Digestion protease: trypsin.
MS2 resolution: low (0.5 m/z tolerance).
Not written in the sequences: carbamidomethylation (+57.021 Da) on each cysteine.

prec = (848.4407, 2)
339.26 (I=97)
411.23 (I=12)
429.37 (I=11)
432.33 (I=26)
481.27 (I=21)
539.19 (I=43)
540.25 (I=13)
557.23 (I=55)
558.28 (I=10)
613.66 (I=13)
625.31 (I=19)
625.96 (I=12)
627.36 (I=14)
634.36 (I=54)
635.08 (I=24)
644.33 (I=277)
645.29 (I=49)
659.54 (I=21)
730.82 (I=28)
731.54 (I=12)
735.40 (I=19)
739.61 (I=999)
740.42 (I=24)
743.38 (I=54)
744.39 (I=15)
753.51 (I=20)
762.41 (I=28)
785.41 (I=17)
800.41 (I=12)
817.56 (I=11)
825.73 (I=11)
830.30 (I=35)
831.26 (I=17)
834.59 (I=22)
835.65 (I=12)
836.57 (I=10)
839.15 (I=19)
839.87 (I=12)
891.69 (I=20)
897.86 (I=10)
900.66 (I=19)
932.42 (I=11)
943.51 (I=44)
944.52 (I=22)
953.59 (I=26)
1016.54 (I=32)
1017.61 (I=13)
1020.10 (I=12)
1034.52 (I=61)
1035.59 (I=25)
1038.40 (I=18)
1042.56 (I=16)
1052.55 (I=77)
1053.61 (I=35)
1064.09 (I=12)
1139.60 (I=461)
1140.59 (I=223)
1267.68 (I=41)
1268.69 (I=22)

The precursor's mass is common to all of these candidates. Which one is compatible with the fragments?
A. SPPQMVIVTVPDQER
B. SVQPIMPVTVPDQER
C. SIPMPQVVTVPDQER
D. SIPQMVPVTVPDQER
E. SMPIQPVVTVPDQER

E. The b and y ions that match come to 7 for A, 7 for B, 11 for C, 9 for D and 14 for E.

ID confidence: 0.99
Explained peaks: y3 = 432.33, y5 = 644.33, y6 = 743.38, y8 = 943.51, y10 = 1139.60, y11 = 1267.68, y11++ = 634.36, y13++ = 739.61, b5 = 557.23, b7 = 753.51, b9 = 953.59, b10 = 1052.55, b5-H2O = 539.19, b8-H2O = 834.59, b10-H2O = 1034.52, b5 isotope = 558.28, y5 isotope = 645.29, y6 isotope = 744.39, b8-H2O isotope = 835.65, y8 isotope = 944.52, b10 isotope = 1053.61, y10 isotope = 1140.59, y11 isotope = 1268.69